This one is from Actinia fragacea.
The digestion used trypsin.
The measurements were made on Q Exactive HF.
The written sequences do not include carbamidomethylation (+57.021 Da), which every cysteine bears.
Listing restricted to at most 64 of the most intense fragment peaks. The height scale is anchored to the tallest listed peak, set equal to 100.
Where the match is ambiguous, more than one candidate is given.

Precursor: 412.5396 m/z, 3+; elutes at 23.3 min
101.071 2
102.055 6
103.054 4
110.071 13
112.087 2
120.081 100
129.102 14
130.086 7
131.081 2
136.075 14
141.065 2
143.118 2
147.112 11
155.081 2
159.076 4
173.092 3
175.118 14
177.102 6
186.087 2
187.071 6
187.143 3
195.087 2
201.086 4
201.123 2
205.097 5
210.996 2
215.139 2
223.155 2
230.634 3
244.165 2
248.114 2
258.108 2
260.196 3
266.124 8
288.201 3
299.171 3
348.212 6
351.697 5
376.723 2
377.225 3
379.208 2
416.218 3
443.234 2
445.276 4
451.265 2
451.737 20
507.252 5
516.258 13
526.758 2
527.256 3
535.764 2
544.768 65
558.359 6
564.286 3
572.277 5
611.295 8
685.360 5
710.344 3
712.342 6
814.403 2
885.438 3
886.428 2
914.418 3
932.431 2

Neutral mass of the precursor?
With 1.00728 as the proton mass, (m/z − 1.00728) × 3 = 1234.597 Da.

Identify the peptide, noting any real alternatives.
FGEAEIERER (99%)

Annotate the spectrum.
- 175.118: y1
- 230.634: y3++
- 351.697: y5++
- 416.218: y6++
- 451.737: y7++
- 516.258: y8++
- 544.768: y9++
- 205.097: b2
- 443.234: y3-NH3
- 572.277: y4-NH3
- 685.360: y5-NH3
- 814.403: y6-NH3
- 885.438: y7-NH3
- 507.252: y8-H2O++
- 535.764: y9-H2O++
- 177.102: a2
- 159.076: int. GE-CO
- 173.092: int. EA-CO
- 187.071: int. GE
- 201.086: int. EA
- 258.108: int. GEA
- 102.055: Imm-E
- 112.087: Imm-R-NH3
- 120.081: Imm-F